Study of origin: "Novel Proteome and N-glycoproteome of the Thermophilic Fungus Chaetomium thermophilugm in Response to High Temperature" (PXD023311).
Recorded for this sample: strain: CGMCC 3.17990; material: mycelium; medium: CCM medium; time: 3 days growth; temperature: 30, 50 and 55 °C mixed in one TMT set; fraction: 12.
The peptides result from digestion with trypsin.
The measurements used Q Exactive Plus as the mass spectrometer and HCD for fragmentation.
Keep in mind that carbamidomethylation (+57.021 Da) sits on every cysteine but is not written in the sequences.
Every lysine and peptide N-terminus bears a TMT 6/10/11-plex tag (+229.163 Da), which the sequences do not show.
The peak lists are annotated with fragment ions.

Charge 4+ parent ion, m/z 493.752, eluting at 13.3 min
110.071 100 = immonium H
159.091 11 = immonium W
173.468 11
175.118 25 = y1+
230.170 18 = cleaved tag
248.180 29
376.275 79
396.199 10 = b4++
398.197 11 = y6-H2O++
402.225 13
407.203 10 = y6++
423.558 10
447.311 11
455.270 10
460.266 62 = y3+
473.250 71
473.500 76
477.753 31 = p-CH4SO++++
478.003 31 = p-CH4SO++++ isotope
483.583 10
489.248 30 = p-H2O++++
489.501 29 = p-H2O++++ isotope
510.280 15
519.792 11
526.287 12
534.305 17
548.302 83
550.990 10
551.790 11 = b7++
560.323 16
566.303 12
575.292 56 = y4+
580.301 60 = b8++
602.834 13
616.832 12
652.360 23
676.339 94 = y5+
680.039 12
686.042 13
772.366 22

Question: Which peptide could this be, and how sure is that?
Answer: M(ox)EREPLTGHTDWVR
ID confidence: very high
Competing matches: none found

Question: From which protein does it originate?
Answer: Protein transport protein SEC13 (SEC13, G0SA60, Chaetomium thermophilum), residues 208 to 221.